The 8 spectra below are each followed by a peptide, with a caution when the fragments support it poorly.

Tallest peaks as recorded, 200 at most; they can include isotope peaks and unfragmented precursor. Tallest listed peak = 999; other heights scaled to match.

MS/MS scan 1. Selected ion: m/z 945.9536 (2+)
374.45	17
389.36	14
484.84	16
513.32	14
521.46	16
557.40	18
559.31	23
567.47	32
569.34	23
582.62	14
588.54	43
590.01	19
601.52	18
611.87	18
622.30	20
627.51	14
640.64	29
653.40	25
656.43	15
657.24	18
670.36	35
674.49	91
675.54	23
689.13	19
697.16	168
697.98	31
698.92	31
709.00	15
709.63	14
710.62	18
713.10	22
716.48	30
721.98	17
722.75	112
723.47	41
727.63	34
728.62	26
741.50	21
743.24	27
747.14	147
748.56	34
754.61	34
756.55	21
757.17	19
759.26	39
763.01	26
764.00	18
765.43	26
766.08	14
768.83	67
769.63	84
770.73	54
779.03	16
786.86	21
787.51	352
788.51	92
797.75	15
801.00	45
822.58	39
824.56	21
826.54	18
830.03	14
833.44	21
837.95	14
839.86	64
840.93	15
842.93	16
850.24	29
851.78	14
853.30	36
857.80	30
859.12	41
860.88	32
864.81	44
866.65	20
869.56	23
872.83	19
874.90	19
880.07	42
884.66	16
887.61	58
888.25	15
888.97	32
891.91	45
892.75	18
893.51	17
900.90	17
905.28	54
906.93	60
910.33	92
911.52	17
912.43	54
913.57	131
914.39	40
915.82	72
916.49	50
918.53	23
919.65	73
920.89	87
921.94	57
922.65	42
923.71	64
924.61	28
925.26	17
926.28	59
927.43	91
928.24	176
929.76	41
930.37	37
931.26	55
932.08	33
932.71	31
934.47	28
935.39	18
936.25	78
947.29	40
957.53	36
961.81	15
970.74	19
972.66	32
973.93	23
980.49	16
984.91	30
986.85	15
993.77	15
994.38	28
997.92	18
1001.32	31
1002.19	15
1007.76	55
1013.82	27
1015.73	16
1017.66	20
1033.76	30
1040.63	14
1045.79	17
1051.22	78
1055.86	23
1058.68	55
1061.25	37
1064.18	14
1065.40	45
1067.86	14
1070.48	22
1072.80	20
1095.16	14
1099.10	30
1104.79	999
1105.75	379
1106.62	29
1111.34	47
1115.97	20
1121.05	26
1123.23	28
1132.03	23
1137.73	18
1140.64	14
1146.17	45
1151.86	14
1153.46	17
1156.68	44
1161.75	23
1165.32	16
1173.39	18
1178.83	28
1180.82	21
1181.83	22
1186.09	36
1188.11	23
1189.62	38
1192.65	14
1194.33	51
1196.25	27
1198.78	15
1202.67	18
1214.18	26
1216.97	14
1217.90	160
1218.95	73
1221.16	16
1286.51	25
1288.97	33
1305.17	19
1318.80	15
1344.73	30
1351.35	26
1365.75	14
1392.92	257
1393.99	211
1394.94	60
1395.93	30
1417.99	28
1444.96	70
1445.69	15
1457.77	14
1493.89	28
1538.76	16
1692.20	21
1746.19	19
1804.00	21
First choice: DAAESEALPSSSASAELQK
How sure: strong, 95%
Also possible: nothing close
Calculated mass: 1889.8854 Da
Precursor mass error: +3.8 ppm
From protein: WEB family protein (SELMODRAFT_406289, D8R1W3)
Measured neutral mass: 1889.893 Da
Residues whose order the peaks leave open: D1-S5, S12-A13, A15-K19
Peak annotations: y5 at 588.54, b7 at 674.49, y6 at 675.54, b8-H2O at 769.63, b8-H2O 13C at 770.73, b8 at 787.51, b8 13C at 788.51, b9-H2O at 866.65, y10 at 1007.76, b11 at 1058.68, y11 at 1104.79, y11 13C at 1105.75, y12 at 1217.90, y12 13C at 1218.95, y13 at 1288.97, y14 at 1417.99

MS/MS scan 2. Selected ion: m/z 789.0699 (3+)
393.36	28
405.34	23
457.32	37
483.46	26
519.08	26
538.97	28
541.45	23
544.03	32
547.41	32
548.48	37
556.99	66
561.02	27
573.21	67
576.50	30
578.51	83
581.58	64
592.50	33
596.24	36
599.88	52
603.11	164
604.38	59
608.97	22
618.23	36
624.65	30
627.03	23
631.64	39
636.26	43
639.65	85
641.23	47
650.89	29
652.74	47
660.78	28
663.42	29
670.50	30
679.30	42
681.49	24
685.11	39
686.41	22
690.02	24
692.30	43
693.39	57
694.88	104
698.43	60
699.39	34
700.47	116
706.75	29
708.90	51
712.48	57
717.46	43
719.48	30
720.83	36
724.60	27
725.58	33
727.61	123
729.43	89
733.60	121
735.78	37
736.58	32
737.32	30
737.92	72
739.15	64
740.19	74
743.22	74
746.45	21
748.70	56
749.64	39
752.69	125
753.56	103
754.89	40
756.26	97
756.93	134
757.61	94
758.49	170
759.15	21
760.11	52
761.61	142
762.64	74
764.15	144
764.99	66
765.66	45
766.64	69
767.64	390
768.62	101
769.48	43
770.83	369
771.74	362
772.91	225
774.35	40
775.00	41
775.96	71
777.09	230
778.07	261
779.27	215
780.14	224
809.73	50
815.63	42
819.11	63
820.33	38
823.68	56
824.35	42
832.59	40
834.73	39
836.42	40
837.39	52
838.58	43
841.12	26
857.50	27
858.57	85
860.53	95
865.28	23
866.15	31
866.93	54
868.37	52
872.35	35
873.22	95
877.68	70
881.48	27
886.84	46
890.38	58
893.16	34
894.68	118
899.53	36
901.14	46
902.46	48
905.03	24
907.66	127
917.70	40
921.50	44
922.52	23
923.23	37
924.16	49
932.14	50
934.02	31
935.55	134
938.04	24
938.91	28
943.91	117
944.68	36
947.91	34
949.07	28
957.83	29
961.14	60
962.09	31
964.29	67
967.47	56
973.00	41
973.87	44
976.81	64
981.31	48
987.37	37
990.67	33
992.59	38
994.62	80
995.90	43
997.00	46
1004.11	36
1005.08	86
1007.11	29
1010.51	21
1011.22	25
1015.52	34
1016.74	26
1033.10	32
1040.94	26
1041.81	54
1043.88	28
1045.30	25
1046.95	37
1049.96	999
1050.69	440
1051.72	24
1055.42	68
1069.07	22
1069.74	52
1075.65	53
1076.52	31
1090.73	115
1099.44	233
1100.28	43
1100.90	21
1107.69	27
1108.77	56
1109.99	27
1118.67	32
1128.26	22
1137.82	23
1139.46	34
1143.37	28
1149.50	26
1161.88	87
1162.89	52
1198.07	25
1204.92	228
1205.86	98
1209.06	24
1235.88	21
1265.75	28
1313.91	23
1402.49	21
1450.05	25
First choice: APVPDQKPQEAPISDTVADATSK
How sure: moderate, 75%
Also possible: nothing close
Measured neutral mass: 2364.188 Da
Peak annotations: y12++ at 603.11, y9 at 907.66, y18++ at 943.91, y10 at 994.62, y20++ at 1049.96, y21++ at 1099.44

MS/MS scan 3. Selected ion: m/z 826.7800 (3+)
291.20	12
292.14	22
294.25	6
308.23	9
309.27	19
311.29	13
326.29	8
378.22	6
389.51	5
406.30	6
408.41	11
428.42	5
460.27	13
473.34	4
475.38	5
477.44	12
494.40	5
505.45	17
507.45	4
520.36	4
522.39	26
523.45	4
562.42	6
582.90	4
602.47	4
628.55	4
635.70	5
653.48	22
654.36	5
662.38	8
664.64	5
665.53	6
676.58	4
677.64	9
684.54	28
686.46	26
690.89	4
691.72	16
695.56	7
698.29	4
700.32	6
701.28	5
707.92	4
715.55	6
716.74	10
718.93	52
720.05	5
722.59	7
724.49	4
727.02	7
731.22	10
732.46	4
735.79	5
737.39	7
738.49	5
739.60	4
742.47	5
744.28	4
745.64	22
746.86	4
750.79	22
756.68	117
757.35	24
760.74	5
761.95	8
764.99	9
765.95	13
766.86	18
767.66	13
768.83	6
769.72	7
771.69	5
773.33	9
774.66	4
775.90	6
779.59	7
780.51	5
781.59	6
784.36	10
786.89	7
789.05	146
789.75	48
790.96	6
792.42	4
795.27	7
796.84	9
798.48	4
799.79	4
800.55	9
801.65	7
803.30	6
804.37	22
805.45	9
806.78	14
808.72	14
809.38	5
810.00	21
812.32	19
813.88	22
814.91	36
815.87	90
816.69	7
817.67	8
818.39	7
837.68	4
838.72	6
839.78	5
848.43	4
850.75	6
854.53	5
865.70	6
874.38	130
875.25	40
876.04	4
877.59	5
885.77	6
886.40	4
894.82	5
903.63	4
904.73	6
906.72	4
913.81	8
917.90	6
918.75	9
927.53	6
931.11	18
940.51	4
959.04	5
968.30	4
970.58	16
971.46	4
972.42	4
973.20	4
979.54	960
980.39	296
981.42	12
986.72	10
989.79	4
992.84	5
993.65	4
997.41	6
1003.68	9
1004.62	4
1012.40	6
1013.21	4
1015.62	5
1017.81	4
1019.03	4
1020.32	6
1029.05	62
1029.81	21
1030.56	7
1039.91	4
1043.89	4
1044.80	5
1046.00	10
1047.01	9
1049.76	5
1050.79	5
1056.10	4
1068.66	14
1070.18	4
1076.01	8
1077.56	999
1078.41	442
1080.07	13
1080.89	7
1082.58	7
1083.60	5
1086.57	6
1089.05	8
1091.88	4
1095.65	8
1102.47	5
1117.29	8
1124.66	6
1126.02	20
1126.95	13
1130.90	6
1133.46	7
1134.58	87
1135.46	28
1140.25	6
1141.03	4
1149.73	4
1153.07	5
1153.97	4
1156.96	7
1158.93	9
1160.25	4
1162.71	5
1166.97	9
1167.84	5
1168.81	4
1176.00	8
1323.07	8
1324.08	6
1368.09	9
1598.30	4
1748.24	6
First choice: NPNPVPIPLVDIEYLIESDGRK
How sure: strong, 90%
Also possible: nothing close
Calculated mass: 2477.3166 Da
Precursor mass error: +0.6 ppm
Measured neutral mass: 2477.318 Da
Residues whose order the peaks leave open: P6-I7, P8-L15, I16-K22
Peak annotations: b5 at 522.39, b5 13C at 523.45, y20+++ at 756.68, y21+++ at 789.05, y7 at 804.37, y7 13C at 805.45, y15++ at 874.38, y18++ at 1029.05, y19++ at 1077.56, y20++ at 1134.58

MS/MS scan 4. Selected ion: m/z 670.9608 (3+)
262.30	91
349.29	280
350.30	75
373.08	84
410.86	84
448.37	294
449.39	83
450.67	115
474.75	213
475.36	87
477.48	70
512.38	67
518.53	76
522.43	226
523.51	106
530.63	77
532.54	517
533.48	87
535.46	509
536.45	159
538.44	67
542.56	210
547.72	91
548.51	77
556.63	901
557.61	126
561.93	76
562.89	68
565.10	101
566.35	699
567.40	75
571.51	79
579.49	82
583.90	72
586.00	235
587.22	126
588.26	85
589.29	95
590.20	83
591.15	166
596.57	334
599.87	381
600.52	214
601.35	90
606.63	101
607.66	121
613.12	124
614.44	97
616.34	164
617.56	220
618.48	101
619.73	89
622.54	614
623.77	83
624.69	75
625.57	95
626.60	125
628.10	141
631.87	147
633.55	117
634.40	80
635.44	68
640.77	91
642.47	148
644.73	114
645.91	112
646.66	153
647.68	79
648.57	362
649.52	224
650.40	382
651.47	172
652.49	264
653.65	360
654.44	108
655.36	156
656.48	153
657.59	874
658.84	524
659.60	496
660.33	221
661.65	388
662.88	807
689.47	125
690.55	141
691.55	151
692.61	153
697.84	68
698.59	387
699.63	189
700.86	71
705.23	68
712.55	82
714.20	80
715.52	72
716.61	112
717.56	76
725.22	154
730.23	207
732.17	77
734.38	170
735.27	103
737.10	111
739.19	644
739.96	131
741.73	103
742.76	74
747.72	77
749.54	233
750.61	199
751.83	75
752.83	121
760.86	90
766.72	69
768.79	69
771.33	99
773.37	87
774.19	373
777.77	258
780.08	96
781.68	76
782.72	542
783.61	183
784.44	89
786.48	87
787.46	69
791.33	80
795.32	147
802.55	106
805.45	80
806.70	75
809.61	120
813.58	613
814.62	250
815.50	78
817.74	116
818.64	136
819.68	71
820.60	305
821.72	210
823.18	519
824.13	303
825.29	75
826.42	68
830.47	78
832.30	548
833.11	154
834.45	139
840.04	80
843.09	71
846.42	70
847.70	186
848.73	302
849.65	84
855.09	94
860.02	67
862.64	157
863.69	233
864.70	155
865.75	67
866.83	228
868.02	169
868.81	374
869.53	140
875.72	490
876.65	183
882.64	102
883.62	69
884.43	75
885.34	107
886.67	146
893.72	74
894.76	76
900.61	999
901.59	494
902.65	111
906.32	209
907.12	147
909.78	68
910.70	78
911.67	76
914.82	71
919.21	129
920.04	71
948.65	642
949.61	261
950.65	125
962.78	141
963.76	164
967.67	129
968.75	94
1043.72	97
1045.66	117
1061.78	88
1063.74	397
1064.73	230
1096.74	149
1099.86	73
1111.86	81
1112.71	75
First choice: FHADFMAQYSDYSVSSR
How sure: very strong, 99%
Also possible: nothing close
Calculated mass: 2009.8578 Da
Precursor mass error: +1.4 ppm
From protein: Aminotransferase class I/classII large domain-containing protein (SELMODRAFT_145611, D8RBH6)
Measured neutral mass: 2009.861 Da
Residues whose order the peaks leave open: F1-M6
Peak annotations: y2 at 262.30, y3 at 349.29, y3 13C at 350.30, y4 at 448.37, y4 13C at 449.39, y9++ at 532.54, y5 at 535.46, y5 13C at 536.45, b9++ at 556.63, y10++ at 596.57, b10++ at 599.87, b11++ at 657.59, y6 at 698.59, y6 13C at 699.63, b12++ at 739.19, b6 at 749.54, b13++ at 782.72, b7-H2O at 802.55, y7 at 813.58, y7 13C at 814.62, b7 at 820.60, b14++ at 832.30, b15++ at 875.72, y8 at 900.61, y8 13C at 901.59, b16++ at 919.21, b8 at 948.65, b8 13C at 949.61, y9 at 1063.74, y9 13C at 1064.73

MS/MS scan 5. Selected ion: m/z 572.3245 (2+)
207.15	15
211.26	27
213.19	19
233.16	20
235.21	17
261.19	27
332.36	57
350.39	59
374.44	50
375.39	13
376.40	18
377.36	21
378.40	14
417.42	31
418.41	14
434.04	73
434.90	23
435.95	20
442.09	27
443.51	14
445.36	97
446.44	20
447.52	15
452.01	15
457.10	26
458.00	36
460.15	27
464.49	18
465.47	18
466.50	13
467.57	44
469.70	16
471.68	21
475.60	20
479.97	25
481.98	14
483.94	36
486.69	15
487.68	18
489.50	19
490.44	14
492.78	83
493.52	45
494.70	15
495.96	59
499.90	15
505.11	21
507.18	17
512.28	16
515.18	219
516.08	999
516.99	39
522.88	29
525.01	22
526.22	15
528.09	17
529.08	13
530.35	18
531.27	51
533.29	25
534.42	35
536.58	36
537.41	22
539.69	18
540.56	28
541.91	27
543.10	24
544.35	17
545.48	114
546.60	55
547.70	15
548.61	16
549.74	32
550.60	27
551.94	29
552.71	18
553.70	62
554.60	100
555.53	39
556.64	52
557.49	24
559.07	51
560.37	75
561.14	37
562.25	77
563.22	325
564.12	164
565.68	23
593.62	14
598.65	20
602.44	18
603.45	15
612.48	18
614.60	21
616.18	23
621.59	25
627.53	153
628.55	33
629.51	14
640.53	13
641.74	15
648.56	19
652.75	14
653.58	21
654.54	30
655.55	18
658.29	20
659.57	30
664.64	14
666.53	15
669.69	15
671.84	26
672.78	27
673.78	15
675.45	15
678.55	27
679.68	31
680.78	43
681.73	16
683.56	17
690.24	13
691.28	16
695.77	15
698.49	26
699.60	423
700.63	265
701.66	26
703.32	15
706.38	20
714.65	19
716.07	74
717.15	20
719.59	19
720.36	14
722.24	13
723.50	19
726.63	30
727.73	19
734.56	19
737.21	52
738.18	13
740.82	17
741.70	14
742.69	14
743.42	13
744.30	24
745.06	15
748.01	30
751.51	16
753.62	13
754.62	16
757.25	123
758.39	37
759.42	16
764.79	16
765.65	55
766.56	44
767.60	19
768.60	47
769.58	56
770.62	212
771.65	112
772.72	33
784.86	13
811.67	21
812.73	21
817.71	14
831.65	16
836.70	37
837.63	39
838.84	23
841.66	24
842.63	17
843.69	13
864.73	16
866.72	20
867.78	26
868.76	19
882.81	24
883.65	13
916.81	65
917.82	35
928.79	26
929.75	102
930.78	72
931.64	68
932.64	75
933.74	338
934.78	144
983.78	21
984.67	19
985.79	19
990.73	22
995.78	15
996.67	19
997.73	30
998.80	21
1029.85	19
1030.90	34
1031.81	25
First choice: LPYAPLNVEK
How sure: very strong, 98%
Also possible: nothing close
Calculated mass: 1142.6336 Da
Precursor mass error: +0.8 ppm
Measured neutral mass: 1142.634 Da
Residues whose order the peaks leave open: P5-N7, V8-E9
Peak annotations: b2 at 211.26, b3 at 374.44, a4 at 417.42, b4 at 445.36, b4 13C at 446.44, y9++ at 516.08, precursor-H2O++ at 563.22, a6 at 627.53, y6 at 699.60, b7 at 769.58, y7 at 770.62, y7 13C at 771.65, y8 at 933.74, y8 13C at 934.78, b9 at 997.73, b9 13C at 998.80

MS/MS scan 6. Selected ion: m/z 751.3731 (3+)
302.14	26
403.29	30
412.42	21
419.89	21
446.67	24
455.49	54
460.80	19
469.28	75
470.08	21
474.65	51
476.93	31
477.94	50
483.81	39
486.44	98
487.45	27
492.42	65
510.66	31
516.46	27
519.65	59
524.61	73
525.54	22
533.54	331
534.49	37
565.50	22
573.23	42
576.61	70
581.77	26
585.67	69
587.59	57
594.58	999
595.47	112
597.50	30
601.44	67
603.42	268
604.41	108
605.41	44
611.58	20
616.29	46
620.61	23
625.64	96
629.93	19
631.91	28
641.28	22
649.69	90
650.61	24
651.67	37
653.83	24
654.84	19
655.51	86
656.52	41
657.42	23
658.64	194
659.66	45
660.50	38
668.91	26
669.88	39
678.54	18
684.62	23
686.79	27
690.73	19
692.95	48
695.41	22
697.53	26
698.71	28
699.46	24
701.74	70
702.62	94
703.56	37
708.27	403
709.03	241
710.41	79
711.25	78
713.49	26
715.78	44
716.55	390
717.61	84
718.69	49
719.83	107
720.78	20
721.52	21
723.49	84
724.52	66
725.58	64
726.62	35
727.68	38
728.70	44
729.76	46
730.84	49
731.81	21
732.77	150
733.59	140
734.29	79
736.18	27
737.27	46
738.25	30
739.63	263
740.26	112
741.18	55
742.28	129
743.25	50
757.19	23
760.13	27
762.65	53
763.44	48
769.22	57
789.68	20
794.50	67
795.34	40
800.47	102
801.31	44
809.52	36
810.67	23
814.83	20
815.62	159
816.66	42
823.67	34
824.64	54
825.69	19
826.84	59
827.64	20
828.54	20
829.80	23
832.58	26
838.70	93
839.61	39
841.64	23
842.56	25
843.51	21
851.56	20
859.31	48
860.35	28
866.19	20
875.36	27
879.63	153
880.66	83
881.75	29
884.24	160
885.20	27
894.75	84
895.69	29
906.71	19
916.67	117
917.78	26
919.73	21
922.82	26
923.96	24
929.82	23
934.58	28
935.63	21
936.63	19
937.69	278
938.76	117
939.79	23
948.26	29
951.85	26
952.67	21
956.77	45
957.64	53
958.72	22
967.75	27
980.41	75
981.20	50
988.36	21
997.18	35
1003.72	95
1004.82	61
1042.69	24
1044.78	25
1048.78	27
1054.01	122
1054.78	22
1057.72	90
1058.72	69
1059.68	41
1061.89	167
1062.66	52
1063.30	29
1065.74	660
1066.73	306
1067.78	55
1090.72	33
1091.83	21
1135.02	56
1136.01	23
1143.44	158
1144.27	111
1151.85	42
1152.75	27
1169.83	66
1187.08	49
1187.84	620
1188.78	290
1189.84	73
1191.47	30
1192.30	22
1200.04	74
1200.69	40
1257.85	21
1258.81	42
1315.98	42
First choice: ITGHSVQDVQPSSTVDDPEIK
How sure: very strong, 99%
Also possible: nothing close
Calculated mass: 2251.0968 Da
Precursor mass error: +0.3 ppm
Measured neutral mass: 2251.097 Da
Residues whose order the peaks leave open: I1-Q7, P18-K21
Peak annotations: y4 at 486.44, y4 13C at 487.45, b10++ at 533.54, y11++ at 594.58, b12++ at 625.64, y12-H2O++ at 649.69, y12++ at 658.64, y13++ at 708.27, y6 at 716.55, y6 13C at 717.61, b14++ at 719.83, b7 at 723.49, y7 at 815.62, y7 13C at 816.66, b8 at 838.70, b8 13C at 839.61, b17++ at 884.24, y8 at 916.67, y8 13C at 917.78, b9 at 937.69, b9 13C at 938.76, y9 at 1003.72, y9 13C at 1004.82, b10 at 1065.74, b10 13C at 1066.73, y10 at 1090.72, y10 13C at 1091.83, y11 at 1187.84, y11 13C at 1188.78

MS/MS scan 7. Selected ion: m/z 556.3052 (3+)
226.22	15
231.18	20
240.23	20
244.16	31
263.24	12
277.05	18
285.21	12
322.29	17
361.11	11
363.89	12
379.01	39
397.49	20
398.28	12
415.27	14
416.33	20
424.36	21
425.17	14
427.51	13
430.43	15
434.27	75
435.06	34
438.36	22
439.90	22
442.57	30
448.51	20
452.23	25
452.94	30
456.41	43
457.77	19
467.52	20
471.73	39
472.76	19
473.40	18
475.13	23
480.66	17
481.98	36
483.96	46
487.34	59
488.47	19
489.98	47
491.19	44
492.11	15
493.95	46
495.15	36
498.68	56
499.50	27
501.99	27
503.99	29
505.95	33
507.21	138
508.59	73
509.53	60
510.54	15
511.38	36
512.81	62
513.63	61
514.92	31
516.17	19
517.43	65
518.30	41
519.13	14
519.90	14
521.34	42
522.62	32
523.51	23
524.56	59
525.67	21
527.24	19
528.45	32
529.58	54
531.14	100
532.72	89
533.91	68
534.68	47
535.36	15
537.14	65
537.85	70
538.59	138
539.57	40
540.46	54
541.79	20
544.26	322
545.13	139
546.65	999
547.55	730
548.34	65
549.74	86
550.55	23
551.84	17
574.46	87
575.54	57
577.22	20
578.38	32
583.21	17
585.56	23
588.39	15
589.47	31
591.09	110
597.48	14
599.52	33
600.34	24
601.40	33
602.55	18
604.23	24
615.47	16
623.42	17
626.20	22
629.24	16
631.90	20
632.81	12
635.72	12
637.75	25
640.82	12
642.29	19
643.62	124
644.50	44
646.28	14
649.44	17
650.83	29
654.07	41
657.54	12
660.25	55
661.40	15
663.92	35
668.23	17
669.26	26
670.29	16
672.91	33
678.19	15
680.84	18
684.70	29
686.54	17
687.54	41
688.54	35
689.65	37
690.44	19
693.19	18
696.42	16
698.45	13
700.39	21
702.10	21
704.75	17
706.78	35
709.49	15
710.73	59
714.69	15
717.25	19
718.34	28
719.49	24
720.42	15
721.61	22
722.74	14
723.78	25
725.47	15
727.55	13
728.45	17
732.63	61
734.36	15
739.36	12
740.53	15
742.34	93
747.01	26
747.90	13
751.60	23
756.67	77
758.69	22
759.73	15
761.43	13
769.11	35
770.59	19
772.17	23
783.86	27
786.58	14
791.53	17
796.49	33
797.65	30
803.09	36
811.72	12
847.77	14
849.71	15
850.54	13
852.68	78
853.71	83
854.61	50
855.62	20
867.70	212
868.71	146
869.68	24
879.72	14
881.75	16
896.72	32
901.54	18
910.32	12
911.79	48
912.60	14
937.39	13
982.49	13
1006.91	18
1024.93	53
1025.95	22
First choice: KALASEDPVLVGPGEGK
How sure: strong, 85%
Also possible: nothing close
Calculated mass: 1665.8938 Da
Precursor mass error: +0.0 ppm
From protein: Rab family GTPase (Rab11;A2-1, D8RCP6)
Measured neutral mass: 1665.894 Da
Residues whose order the peaks leave open: K1-V9, P13-K17
Peak annotations: y5 at 487.34, y5 13C at 488.47, y6 at 544.26, y6 13C at 545.13, b12++ at 591.09, y7 at 643.62, y7 13C at 644.50, y8 at 756.67

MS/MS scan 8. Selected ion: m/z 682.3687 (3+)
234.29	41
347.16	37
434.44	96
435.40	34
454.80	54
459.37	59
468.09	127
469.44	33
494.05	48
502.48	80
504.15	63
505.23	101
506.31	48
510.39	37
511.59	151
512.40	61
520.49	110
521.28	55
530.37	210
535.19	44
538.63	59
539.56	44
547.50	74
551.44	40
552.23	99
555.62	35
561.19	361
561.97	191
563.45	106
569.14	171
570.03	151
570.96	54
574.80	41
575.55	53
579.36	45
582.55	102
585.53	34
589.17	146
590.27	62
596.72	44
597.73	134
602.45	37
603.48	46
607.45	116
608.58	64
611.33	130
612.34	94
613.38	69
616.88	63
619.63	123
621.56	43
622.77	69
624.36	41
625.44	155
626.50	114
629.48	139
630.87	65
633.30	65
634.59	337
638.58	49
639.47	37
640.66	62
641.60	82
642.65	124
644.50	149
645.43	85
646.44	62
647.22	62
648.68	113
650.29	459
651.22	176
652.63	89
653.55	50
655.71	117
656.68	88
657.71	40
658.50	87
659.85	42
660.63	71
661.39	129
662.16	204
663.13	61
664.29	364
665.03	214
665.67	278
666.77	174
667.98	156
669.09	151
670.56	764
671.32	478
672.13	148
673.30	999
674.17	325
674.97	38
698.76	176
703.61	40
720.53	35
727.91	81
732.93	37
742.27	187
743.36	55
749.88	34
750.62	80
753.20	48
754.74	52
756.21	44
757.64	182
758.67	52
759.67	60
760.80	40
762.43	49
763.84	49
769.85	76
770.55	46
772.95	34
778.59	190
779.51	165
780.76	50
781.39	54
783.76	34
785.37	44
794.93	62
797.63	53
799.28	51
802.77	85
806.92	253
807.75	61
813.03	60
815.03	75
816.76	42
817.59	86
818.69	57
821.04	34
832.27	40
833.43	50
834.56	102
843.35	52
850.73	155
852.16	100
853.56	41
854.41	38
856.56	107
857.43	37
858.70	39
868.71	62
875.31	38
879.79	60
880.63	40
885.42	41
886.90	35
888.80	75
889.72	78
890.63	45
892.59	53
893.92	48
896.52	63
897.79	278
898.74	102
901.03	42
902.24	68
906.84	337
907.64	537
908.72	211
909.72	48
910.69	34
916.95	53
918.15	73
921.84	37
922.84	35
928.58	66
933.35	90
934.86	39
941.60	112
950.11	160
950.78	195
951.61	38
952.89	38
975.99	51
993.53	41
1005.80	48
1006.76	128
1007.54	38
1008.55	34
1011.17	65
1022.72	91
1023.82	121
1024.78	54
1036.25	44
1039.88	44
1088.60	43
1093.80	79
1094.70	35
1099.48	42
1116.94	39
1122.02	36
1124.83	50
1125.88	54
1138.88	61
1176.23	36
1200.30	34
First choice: AGRPVLVGTTSVEQSESLSK
How sure: very strong, 99%
Also possible: nothing close
Calculated mass: 2044.0800 Da
Precursor mass error: +2.1 ppm
Measured neutral mass: 2044.084 Da
Residues whose order the peaks leave open: A1-G8, T9-S11, S17-L18, S19-K20
Peak annotations: y2 at 234.29, y4 at 434.44, y4 13C at 435.40, b11++ at 520.49, b12-H2O++ at 561.19, y5 at 563.45, b13++ at 634.59, y12++ at 648.68, y6 at 650.29, y6 13C at 651.22, b14++ at 698.76, b15++ at 742.27, b8 at 750.62, y7 at 778.59, b16++ at 806.92, b18++ at 906.84, y8 at 907.64, y8 13C at 908.72, y9 at 1006.76, b12 at 1138.88

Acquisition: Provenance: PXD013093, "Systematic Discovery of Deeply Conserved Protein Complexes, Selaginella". Sample source (organism): Selaginella moellendorffii. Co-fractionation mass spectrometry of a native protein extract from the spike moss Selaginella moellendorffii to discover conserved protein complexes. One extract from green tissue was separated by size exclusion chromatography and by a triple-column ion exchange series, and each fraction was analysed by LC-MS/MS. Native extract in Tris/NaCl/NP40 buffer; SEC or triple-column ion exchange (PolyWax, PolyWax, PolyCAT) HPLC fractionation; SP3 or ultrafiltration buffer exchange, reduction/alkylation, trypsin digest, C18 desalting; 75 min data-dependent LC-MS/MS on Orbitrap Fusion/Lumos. The peptides come from proteins digested with trypsin. Recorded on Orbitrap Fusion Lumos. Fragment masses are of low resolution, good to about 0.5 m/z.